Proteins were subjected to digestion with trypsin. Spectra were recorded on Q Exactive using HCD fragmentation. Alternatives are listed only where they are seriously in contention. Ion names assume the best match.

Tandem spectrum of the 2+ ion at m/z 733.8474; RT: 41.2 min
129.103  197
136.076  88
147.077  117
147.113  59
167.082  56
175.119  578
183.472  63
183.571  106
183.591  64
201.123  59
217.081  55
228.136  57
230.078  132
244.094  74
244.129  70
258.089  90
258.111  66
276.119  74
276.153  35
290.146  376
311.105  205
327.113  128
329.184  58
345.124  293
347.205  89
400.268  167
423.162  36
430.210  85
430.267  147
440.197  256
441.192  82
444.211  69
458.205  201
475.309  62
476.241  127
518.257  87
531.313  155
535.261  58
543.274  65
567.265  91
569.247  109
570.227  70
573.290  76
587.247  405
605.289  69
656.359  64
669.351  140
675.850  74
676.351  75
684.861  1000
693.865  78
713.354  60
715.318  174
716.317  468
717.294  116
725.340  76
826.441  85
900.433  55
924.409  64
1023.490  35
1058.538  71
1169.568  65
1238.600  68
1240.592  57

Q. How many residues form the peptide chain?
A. It contains 12 residues.

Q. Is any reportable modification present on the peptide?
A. Yes, as follows: phosphorylation on S9.

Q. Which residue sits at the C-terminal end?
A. That is arginine (R).

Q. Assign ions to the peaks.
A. 175.119 y1+; 329.184 b3+; 400.268 y3+; 444.211 b4+; 543.274 b5+; 567.265 y4+; 656.359 b6+; 684.861 parent-H3PO4++; 713.354 y6-H3PO4+; 725.340 parent-NH3++; 826.441 y7-H3PO4+; 900.433 b8+; 924.409 y7+; 1023.490 y8+; 1169.568 y10-H3PO4+

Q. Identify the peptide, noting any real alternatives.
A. KAEDVLEDS(ph)PKR
Match probability: 0.99
Other candidates: n/a

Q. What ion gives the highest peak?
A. m/z 684.861 is identified as parent-H3PO4++, representing the whole peptide after loss of phosphoric acid.